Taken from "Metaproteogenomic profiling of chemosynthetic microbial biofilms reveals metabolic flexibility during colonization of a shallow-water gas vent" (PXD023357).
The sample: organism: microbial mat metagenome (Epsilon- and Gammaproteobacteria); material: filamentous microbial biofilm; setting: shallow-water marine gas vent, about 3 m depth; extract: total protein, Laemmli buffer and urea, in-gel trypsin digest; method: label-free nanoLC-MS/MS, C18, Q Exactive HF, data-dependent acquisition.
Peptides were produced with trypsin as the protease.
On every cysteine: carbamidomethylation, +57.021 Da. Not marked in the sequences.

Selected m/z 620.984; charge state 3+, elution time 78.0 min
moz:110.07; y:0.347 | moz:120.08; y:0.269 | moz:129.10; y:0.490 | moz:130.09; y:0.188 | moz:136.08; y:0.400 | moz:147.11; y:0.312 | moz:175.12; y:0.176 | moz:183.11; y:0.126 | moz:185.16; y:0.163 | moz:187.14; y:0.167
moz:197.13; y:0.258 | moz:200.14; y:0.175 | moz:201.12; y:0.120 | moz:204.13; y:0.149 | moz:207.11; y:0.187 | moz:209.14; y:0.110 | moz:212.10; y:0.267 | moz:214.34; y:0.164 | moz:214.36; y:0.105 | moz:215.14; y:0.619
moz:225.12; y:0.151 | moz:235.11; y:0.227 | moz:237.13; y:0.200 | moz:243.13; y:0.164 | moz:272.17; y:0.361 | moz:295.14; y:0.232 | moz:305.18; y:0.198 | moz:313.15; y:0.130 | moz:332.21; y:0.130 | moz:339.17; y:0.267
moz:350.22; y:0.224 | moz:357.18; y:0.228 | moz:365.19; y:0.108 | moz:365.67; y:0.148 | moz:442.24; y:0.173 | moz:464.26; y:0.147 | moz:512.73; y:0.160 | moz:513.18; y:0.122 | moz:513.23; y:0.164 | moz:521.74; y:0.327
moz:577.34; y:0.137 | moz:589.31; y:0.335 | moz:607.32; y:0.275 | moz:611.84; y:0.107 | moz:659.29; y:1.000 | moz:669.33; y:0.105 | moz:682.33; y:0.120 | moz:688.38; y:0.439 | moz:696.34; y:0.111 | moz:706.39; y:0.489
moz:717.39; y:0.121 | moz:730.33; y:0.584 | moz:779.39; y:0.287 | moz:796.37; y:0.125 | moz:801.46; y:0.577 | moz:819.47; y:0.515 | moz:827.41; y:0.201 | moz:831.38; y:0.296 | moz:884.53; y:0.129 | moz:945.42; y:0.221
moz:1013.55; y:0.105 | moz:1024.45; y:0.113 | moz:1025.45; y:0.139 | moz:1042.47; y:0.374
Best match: ELNIHVLPNTAGCHSAK (confidence 99%)
Share of listed intensity explained: 71%; Bond coverage: 12 of 16; Order not shown by the fragments: E1-L2, I4-H5, G12-C13, S15-A16
Peak labels: 110.07 = imm(H), 129.10 = y1-H2O, 130.09 = y1-NH3, 147.11 = y1, 200.14 = y2-H2O, 201.12 = y2-NH3, 209.14 = internal HV-CO, 212.10 = internal PN, 215.14 = a2, 225.12 = b2-H2O, 237.13 = internal HV, 243.13 = b2, 295.14 = internal PNT-H2O, 305.18 = y3, 313.15 = internal PNT, 339.17 = b3-H2O, 350.22 = internal IHV, 357.18 = b3, 365.19 = internal NIH, 365.67 = y7++, 442.24 = y4, 464.26 = internal NIHV, 512.73 = y10-H2O++, 513.23 = y10-NH3++, 521.74 = y10++, 589.31 = b5-H2O, 607.32 = b5, 659.29 = y6, 688.38 = b6-H2O, 706.39 = b6, 730.33 = y7, 801.46 = b7-H2O, 819.47 = b7, 831.38 = y8, 945.42 = y9, 1024.45 = y10-H2O, 1025.45 = y10-H2O iso1, 1042.47 = y10